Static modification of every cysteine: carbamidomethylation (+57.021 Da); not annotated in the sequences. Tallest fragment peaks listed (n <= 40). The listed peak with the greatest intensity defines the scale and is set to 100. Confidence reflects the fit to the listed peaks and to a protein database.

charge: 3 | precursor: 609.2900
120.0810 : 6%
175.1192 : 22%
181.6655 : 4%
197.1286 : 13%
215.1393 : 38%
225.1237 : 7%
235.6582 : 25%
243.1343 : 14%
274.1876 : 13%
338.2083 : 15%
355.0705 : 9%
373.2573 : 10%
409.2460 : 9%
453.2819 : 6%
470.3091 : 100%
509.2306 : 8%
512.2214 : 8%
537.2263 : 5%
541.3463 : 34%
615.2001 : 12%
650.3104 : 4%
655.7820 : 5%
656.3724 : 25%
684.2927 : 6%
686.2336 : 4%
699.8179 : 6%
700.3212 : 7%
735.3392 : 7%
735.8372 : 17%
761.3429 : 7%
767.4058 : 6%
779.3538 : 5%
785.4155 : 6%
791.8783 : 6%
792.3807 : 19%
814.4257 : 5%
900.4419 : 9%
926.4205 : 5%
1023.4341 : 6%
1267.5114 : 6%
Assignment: ELLAAQEFDEDAPVVR and an aluminium ion in place of three protons (+23.958 Da), position not fixed by the fragments
Estimated probability: 90%
Protein match: Elongation factor Tu (tuf, P9WNN1)
Residues: 158-173
Organism: Mycobacterium tuberculosis
Identified fragments:
470.3091 y4
215.1393 a2
541.3463 y5
656.3724 y6
235.6582 y4++
175.1192 y1
338.2083 b3-H2O
243.1343 b2
197.1286 int. PV
274.1876 y2
373.2573 y3
900.4419 y8
409.2460 b4-H2O
225.1237 b2-H2O
761.3429 b7-H2O
767.4058 y7-H2O
1023.4341 b9-H2O
120.0810 F immonium
785.4155 y7
1267.5114 b11-H2O
453.2819 y4-NH3
655.7820 y11-H2O++
926.4205 b8
779.3538 b7

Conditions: The sample originates from Mycobacterium tuberculosis H37Rv. Digest: trypsin. MS used: Orbitrap Eclipse.